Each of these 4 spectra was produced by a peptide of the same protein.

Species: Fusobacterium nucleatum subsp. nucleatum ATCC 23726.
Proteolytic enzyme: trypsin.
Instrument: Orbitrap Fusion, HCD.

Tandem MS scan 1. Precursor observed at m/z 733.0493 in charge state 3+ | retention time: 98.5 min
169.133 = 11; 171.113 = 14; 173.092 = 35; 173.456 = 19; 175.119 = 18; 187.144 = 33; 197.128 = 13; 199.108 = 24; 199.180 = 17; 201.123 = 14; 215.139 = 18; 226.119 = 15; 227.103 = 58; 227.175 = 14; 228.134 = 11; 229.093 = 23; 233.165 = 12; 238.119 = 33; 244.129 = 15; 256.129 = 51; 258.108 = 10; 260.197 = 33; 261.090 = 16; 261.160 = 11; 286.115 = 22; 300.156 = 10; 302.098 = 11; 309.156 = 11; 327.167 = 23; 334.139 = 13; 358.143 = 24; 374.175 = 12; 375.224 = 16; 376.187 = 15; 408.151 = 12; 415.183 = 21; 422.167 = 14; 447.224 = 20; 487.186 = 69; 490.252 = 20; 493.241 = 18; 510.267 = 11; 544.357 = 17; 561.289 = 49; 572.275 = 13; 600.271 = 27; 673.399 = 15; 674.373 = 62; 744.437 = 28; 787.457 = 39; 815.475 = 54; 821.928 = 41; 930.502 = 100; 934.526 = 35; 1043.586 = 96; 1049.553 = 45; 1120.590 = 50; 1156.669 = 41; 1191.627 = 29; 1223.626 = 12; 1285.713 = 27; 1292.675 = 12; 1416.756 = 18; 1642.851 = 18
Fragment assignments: y1 +R at 175.119, y4 +IQK at 544.357, y5 +E at 673.399, y6 +A at 744.437, y7 +A at 815.475, y8 +D at 930.502, y9 +I at 1043.586, y10 +I at 1156.669, y11 +E at 1285.713, y12 +M at 1416.756, y14 +PE at 1642.851, y14^2+ at 821.928, b2 +GL at 171.113, int(DAA) at 258.108, int(NNG) at 286.115, int(IDA) at 300.156, int(PEM) at 358.143, int(MEI) at 374.175, int(PEME) at 487.186, int(PEMEI) at 600.271
Call: GLNNGVPEMEIIDAAEIQKR (secure, 99%)

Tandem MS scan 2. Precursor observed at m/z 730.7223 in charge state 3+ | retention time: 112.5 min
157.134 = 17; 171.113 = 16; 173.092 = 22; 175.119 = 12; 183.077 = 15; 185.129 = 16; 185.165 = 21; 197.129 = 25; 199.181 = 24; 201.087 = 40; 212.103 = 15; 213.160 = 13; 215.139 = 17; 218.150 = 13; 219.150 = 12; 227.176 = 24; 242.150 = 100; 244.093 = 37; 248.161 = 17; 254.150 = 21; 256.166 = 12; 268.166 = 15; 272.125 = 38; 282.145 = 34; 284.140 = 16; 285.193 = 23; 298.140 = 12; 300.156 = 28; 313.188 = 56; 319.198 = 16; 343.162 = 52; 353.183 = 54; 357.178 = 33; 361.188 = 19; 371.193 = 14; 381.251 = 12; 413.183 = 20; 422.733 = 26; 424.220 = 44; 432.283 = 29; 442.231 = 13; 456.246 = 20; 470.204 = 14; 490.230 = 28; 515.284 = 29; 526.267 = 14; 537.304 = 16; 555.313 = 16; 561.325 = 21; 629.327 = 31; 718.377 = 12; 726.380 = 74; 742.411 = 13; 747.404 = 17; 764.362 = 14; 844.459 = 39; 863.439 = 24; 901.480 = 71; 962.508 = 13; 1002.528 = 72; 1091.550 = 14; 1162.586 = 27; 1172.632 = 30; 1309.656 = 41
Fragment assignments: y2 +TK at 248.161, y3 +A at 319.198, y4 +L at 432.283, y5 +E at 561.325, y6 +W at 747.404, y7 +P at 844.459, y7^2+ at 422.733, y8 +G at 901.480, y9 +T at 1002.528, y11 +GI at 1172.632, b2 +EA at 201.087, b3 +V at 300.156, b4 +A at 371.193, b5 +A at 442.231, b6 +L at 555.313, b7 +Y at 718.377, b2-H2O at 183.077, b3-H2O at 282.145, b4-H2O at 353.183, b5-H2O at 424.220, b6-H2O at 537.304, a2 at 173.092, int(AVA) at 242.150, int(AAL) at 256.166, int(AVAA) at 313.188, int(PWE) at 413.183, int(GPWE) at 470.204, int(PWEL) at 526.267
Call: EAVAALYAGTAGITGPWELATK (secure, 99%)

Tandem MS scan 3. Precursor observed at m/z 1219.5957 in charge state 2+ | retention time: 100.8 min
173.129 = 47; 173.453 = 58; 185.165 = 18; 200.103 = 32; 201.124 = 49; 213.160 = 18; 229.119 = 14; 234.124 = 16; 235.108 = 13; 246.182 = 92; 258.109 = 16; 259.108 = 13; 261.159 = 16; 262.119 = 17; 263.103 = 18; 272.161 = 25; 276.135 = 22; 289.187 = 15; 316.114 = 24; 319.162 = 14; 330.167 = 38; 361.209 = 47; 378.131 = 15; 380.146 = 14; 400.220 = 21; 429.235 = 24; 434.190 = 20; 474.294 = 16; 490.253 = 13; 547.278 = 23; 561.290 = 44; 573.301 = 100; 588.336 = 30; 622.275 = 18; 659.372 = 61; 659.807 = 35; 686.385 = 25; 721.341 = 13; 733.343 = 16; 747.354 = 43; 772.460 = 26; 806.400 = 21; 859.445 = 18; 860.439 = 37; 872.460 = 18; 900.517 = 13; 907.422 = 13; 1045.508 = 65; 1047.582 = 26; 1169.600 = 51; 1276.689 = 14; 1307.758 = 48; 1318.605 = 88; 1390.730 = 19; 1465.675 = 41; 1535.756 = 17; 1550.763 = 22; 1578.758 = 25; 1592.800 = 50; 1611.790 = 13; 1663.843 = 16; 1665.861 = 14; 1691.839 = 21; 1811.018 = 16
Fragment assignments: y2 +VK at 246.182, y3 +D at 361.209, y4 +E at 490.253, y5 +A at 561.290, y7 +GE at 747.354, y8 +L at 860.439, b2 +NF at 262.119, b8 at 859.445, b10 +AD at 1045.508, b13 +TGD at 1318.605, b13^2+ at 659.807, b14 +F at 1465.675, b14^2+ at 733.343, b15 +I at 1578.758, b16 +L at 1691.839, a2 at 234.124, a15 at 1550.763, a16 at 1663.843, int(GEA) at 258.109, int(FAG) at 276.135, int(EAD) at 316.114
Call: NFAGLRAEADTGDFILGEAEDVK (secure, 99%)

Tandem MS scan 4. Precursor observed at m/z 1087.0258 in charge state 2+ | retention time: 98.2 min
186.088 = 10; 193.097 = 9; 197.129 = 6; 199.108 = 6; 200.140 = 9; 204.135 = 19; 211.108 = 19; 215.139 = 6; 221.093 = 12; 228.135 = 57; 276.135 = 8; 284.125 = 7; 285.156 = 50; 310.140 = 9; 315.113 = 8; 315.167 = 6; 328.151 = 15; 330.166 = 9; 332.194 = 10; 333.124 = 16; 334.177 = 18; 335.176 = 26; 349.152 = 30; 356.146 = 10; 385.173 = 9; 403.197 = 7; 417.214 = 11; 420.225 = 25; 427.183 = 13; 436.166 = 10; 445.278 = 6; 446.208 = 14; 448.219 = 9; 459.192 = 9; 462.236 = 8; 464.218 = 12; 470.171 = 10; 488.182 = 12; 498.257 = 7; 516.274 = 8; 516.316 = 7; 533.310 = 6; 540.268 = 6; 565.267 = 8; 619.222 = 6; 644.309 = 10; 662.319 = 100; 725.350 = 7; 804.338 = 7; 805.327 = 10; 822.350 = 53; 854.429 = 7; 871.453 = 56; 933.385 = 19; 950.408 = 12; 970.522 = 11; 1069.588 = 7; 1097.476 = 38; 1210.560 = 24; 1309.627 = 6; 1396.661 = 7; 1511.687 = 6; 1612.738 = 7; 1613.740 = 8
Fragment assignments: y2 +GK at 204.135, y3 +M at 335.176, y4 +E at 464.218, y5 +T at 565.267, y6 +P at 662.319, y7 +C(+57.02) at 822.350, y8 +Q at 950.408, y9 +F at 1097.476, y10 +I at 1210.560, y11 +V at 1309.627, y12 +S at 1396.661, y13 +D at 1511.687, y14 +T at 1612.738, b2 +VQ at 228.135, b3 +G at 285.156, b4 +Y at 448.219, y4-H2O at 446.208, y6-H2O at 644.309, y7-H2O at 804.338, y7-NH3 at 805.327, y8-NH3 at 933.385, b2-NH3 at 211.108, a2 at 200.140, a4 at 420.225, int(QG) at 186.088, int(GY-CO) at 193.097, int(LT-H2O) at 197.129, int(PT) at 199.108, int(LT) at 215.139, int(GY) at 221.093, int(FQ) at 276.135, int(PTE-H2O) at 310.140, int(PTE) at 328.151, int(LTD) at 330.166, int(GYL) at 334.177, int(QGY) at 349.152, int(FQC(+57.02)) at 436.166, int(PTEM) at 459.192, int(QGYL) at 462.236, int(C(+57.02)PTE) at 488.182, y14 M+1 at 1613.740
Call: VQGYLTDSVIFQC(+57.02)PTEMGK (probable, 90%)

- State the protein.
  FAD dependent oxidoreductase (glpO, D5RC44).

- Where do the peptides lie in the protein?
  GLNNGVPEMEIIDAAEIQKR (129-148), EAVAALYAGTAGITGPWELATK (155-176), VQGYLTDSVIFQCPTEMGK (254-272), NFAGLRAEADTGDFILGEAEDVK (328-350).

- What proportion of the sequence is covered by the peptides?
  They account for 84 of the protein's 498 residues (17%).